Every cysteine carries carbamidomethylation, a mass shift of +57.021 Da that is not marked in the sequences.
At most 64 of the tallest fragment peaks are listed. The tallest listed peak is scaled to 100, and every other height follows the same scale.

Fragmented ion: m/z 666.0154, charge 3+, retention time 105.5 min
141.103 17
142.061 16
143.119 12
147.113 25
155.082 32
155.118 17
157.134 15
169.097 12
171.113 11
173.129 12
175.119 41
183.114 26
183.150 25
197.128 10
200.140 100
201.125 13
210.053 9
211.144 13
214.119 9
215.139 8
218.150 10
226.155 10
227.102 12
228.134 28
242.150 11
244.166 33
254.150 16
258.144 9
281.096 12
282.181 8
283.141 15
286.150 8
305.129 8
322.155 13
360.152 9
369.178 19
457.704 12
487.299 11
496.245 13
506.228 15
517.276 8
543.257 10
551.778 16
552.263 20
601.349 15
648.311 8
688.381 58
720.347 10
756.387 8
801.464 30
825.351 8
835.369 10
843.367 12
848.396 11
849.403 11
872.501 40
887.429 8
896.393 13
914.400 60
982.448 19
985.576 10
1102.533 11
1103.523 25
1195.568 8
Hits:
* ELYHADNAPIAISNAIQR (confidence 99%)
PTMs: none
Molecular formula: C87H138N26O28
Theoretical neutral mass: 1995.0174 Da
Precursor mass error: +3.5 ppm
Backbone bonds with an ion: 10 of 17
Observed mass: 1995.024 Da
Order not shown by the fragments: E1-H4, A5-N7, A15-Q17
Labelled peaks:
y(1)	175.119
y(4)	487.299
y(5)	601.349
y(6)	688.381
y(7)	801.464
y(8)	872.501
y(9)	985.576
b(4)	543.257
b(7)	843.367
b(8)	914.400
b(8)++	457.704
b(9)++	506.228
b(11)	1195.568
y(2)-NH3	286.150
b(7)-H2O	825.351
b(8)-H2O	896.393
a(2)	215.139
int API	282.181
int NAP	283.141

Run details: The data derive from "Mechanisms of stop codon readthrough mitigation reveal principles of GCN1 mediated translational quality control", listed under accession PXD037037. Species listed for the study: Caenorhabditis elegans and Homo sapiens. Protein cleavage by trypsin. Instrument: Q Exactive HF; fragmentation: HCD.